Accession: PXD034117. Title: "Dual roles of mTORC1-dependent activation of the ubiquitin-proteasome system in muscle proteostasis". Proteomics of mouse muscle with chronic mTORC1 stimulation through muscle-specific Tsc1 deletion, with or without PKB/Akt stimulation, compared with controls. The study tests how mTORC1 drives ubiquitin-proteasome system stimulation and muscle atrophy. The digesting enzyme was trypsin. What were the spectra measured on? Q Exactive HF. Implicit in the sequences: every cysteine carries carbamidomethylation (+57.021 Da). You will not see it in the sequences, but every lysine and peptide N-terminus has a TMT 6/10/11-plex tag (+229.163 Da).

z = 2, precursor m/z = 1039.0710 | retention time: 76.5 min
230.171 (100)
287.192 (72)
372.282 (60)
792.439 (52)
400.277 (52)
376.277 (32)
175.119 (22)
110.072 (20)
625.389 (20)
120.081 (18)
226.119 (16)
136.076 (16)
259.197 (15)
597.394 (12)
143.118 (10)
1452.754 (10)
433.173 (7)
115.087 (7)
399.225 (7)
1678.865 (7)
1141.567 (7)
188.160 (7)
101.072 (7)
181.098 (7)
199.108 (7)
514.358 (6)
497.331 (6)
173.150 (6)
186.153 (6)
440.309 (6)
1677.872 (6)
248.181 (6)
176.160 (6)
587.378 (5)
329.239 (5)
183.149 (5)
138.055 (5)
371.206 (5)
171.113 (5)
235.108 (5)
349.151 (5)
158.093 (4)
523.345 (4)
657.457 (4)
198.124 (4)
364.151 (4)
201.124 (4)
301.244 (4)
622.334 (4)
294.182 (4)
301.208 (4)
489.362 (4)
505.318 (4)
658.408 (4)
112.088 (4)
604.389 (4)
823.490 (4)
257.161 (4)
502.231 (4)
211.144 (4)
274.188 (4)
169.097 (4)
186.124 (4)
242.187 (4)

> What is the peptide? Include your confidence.
1) GLPQPTISFDGIYANVR: 99%

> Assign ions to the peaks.
y1+ (175.119), y2+ (274.188), y5+ (622.334), y7+ (792.439), y10+ (1141.567), y13+ (1452.754), y15+ (1677.872), b1+ (287.192), b2+ (400.277), b3+ (497.331), b4+ (625.389), b6+ (823.490), y1-NH3+ (158.093), y2-NH3+ (257.161), y3-NH3+ (371.206), a1+ (259.197), a2+ (372.282), a4+ (597.394), int GI-CO (143.118), int GI (171.113), int PT-H2O (181.098), int LP-CO (183.149), int PQ-CO (198.124), int PT (199.108), int IS (201.124), int LP (211.144), int PQ (226.119), int SF (235.108), int YAN (349.151), int PTIS (399.225), immonium Q (101.072), immonium R-NH3 (112.088), immonium F (120.081), immonium Y (136.076), whole tag (230.171), y15+ isotope (1678.865)

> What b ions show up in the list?
b1, b2, b3, b4 and b6.

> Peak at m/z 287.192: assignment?
m/z 287.192 = b1+; the first residue (G), charge 1+.

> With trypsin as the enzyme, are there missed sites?
It has none.